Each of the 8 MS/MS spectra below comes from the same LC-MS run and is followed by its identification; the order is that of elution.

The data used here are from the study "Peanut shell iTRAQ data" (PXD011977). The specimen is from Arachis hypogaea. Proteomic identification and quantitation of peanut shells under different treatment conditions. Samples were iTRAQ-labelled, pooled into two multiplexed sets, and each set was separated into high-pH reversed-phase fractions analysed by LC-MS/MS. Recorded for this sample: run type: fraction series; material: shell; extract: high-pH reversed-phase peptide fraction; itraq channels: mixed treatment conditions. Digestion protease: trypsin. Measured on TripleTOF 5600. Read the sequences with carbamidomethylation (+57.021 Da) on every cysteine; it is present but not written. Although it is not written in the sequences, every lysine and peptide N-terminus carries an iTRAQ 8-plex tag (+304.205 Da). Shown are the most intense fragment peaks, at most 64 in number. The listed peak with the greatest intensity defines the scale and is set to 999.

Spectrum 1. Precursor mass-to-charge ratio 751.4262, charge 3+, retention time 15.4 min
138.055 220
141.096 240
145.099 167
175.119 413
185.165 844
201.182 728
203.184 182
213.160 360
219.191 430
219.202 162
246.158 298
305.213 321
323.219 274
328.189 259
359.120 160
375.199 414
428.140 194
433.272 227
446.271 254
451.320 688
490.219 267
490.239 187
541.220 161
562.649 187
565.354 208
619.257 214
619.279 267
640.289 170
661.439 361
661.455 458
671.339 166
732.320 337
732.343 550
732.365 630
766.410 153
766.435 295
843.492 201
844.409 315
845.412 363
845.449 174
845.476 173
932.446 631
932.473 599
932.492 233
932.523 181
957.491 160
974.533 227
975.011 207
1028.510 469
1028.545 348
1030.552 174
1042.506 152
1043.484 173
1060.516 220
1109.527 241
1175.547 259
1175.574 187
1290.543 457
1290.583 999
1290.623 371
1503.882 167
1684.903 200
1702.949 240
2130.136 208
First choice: HGQCGIAIEASYPIK
Assignment confidence: 0.90
Runners-up: none
Modifications: only the fixed ones
Marked peaks: tag ion (305.213), y1 (451.320), y3 (661.455), b10(2+) (671.339), b5 (844.409), b6 (957.491), b7 (1028.510)

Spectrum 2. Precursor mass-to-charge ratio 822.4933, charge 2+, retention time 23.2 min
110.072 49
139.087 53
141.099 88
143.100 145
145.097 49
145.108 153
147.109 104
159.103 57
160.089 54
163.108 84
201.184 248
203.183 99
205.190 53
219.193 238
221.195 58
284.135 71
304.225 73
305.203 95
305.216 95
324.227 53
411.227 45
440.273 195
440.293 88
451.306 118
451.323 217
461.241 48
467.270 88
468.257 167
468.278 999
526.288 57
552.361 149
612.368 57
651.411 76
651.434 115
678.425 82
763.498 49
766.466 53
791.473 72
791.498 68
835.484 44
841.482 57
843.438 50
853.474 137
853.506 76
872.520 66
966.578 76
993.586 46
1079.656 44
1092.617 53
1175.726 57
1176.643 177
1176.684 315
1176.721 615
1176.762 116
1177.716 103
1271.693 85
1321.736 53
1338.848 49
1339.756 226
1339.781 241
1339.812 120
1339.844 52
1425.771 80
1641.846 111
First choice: YPLISDVTK
Assignment confidence: 0.99
Runners-up: none
Modifications: only the fixed ones
Marked peaks: tag ion (305.216), internal-PLI (324.227), a1 (440.273), y1 (451.323), b1 (468.278), internal-PLISD (526.288), y2 (552.361), y3 (651.434), b3 (678.425), y4 (766.466), b4 (791.498), y5-H2O (835.484), y5 (853.506), y6 (966.578), y7 (1079.656), b7 (1092.617), y8 (1176.721), y8 isotope (1177.716)

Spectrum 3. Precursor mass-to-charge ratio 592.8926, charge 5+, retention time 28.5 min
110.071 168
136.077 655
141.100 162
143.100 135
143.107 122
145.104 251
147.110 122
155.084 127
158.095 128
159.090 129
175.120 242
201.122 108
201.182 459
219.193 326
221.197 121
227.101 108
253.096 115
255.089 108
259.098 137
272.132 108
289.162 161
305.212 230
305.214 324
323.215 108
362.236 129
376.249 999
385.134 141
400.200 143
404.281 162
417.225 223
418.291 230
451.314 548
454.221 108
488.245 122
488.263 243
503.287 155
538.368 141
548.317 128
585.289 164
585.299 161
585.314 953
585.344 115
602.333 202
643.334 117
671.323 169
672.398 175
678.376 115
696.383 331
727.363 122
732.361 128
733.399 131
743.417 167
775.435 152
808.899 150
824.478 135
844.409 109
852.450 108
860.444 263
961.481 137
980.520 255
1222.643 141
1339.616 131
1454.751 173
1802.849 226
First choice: APETAWQHDLYADQAVGAFPAQGGR
Assignment confidence: 0.90
Runners-up: none
Modifications: only the fixed ones
Marked peaks: imm H (110.071), imm Y (136.077), y1-NH3 (158.095), imm W (159.090), y1 (175.120), y3-NH3 (272.132), y3 (289.162), tag ion (305.212), b1 (376.249), y4-NH3 (400.200), y4 (417.225), y5 (488.263), y6 (585.314), b10(2+) (727.363), b11(2+) (808.899), b12(2+) (844.409), y9 (860.444), b13 (1802.849)

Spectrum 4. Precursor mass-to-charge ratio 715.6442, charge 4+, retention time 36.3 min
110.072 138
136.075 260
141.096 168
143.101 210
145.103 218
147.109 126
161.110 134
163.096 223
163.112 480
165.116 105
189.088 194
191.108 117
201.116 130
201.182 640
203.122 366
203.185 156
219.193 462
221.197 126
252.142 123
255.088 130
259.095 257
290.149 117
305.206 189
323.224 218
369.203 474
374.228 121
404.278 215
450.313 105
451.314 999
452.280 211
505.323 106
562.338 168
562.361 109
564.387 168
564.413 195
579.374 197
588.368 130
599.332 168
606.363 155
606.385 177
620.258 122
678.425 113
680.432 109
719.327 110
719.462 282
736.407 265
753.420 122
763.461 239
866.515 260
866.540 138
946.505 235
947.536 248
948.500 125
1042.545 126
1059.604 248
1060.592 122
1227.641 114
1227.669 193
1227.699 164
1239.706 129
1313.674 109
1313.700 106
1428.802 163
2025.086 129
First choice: SLTIFIEDNQTGSEITQVQK
Assignment confidence: 0.90
Runners-up: none
Modifications: only the fixed ones
Marked peaks: y1 (451.314), b2 (505.323), y2-NH3 (562.361), y2 (579.374), b3-H2O (588.368), b3 (606.385), b4 (719.462), y11-NH3(2+) (753.420), b5 (866.540)

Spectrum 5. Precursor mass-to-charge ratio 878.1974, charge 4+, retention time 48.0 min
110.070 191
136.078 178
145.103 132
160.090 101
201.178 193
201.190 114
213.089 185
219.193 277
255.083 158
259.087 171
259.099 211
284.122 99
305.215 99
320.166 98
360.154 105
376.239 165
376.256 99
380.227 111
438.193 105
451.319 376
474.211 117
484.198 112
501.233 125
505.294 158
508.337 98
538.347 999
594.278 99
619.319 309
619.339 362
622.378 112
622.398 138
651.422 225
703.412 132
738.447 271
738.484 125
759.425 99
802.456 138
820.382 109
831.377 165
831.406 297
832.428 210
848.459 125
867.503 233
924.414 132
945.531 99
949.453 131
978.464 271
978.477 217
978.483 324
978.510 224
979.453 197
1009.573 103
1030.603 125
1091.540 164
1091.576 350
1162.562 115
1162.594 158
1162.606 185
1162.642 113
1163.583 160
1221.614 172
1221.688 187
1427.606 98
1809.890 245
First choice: AENPDFIAFTGDNIFGSSTPDAAESLSK
Assignment confidence: 0.90
Runners-up: none
Modifications: only the fixed ones
Marked peaks: internal-PDA (284.122), tag ion (305.215), internal-PDF (360.154), b1 (376.256), y1 (451.319), b2 (505.294), y2 (538.347), b3 (619.339), y3 (651.422), b5 (831.406), y5 (867.503), b6 (978.483), y7 (1009.573), b7 (1091.576), b8 (1162.606), b14 (1809.890)

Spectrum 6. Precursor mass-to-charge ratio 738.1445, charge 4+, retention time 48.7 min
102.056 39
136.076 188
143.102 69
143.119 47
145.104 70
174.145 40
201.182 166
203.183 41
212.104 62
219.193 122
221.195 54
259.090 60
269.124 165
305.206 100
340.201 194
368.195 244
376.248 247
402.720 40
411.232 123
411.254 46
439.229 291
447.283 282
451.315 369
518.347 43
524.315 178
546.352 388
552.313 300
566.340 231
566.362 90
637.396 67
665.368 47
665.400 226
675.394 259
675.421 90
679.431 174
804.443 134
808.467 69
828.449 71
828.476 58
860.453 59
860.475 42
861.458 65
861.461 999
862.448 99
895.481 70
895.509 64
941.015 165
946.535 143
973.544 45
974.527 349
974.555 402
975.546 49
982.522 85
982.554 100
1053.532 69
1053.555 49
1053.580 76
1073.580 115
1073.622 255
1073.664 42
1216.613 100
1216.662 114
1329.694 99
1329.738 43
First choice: AEIADGLGLKFDELTEMGK
Assignment confidence: 0.90
Runners-up: none
Modifications: only the fixed ones
Marked peaks: imm E (102.056), b1 (376.248), y1 (451.315), b5 (804.443), b6 (861.461), b7 (974.555), b13-H2O(2+) (975.546), y6 (982.554), y14(2+) (1073.622)

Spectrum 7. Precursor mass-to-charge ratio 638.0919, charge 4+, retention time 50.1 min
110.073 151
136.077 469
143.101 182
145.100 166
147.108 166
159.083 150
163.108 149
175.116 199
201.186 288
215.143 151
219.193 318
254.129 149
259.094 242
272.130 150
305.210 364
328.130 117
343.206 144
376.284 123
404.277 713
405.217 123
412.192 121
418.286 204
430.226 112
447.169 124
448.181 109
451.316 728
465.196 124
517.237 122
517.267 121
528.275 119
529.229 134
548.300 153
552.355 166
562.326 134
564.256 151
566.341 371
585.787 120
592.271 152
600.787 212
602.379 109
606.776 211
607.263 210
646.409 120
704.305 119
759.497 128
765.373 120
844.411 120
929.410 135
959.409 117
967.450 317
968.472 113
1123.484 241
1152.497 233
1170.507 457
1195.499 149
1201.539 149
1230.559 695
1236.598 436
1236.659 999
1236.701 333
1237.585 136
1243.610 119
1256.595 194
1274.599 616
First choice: VFEDGDLQTLGLLDYDK
Assignment confidence: 0.90
Runners-up: none
Modifications: only the fixed ones
Marked peaks: imm Y (136.077), tag ion (305.210), a1 (376.284), b1 (404.277), y1 (451.316), y2 (566.341), b6 (967.450)

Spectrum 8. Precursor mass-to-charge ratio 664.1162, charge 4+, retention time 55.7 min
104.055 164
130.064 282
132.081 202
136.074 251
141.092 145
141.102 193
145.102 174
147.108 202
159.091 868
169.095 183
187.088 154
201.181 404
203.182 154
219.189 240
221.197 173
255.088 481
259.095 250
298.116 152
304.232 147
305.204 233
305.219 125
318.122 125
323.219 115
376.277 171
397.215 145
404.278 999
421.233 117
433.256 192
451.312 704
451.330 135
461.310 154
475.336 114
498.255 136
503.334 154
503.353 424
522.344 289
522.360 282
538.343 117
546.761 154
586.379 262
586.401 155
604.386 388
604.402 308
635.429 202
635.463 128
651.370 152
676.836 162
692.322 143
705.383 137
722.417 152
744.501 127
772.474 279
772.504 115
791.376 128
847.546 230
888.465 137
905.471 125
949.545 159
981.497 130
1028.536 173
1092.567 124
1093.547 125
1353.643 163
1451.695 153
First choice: VVTPAIDATTNWMWQLAK
Assignment confidence: 0.90
Runners-up: none
Modifications: only the fixed ones
Marked peaks: imm M (104.055), imm W (159.091), a1 (376.277), b1 (404.278), y1 (451.312), b2 (503.353), y2 (522.360), b3-H2O (586.379), b3 (604.402), y3 (635.429), b5 (772.474)